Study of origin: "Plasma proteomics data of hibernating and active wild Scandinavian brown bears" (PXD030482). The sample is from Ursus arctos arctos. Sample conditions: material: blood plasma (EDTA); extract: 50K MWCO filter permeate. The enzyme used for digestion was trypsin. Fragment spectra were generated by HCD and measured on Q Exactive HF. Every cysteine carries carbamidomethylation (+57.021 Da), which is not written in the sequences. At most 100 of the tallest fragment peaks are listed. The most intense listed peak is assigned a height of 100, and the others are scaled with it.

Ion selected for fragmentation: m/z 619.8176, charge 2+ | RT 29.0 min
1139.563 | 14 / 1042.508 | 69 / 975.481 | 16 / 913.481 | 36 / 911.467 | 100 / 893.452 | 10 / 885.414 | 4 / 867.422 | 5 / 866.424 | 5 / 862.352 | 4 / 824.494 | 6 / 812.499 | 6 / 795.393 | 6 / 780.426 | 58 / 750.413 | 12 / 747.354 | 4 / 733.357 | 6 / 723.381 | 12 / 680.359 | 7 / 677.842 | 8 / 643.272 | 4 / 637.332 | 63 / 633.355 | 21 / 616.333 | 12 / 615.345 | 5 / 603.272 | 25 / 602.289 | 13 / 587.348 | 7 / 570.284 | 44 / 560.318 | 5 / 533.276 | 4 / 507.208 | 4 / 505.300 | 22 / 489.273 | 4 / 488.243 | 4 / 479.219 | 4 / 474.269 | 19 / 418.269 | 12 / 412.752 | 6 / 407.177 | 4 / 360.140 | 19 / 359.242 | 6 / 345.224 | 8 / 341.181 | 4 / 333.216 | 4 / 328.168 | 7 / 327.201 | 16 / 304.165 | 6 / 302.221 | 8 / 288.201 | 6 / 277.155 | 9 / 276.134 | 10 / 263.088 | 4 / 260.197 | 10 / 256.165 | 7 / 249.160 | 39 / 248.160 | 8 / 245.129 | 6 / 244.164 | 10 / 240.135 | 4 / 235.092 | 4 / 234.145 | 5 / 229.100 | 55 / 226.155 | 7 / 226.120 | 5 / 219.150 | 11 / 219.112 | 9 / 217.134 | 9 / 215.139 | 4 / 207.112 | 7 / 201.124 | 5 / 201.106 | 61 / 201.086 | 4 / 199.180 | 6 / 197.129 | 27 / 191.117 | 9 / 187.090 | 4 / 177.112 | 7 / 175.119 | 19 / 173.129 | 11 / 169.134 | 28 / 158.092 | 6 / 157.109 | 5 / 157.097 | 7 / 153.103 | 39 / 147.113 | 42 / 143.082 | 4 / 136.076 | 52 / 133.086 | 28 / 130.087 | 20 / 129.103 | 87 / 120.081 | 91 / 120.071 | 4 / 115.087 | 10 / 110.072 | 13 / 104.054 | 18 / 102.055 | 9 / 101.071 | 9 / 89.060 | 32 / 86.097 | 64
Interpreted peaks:
y1 +K	147.113
y2 +I	260.197
y4 +GT	418.269
y5 +S	505.300
y6 +Q	633.355
y7 +F	780.426
y8 +M	911.467
y9 +M	1042.508
y10 +P	1139.563
y10++	570.284
b2 +VP	197.129
b3 +M	328.168
y1-H2O	129.103
y1-NH3	130.087
y6-H2O	615.345
y6-NH3	616.333
y8-H2O	893.452
a2	169.134
internal-PMM	360.140
internal-MFQ	407.177
internal-PMMF	507.208
Imm-L/I	86.097
Imm-Q	101.071
Imm-M	104.054
Imm-F	120.081
Assignment: VPMMFQSGTIK
Confidence: 0.99
Mods: none; Formula: C55H91N13O15S2; Theoretical neutral mass: 1237.6199 Da; Bonds covered: 9 of 10; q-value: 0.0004; Observed mass: 1237.621 Da; Order not fixed by the main ion series: G8-T9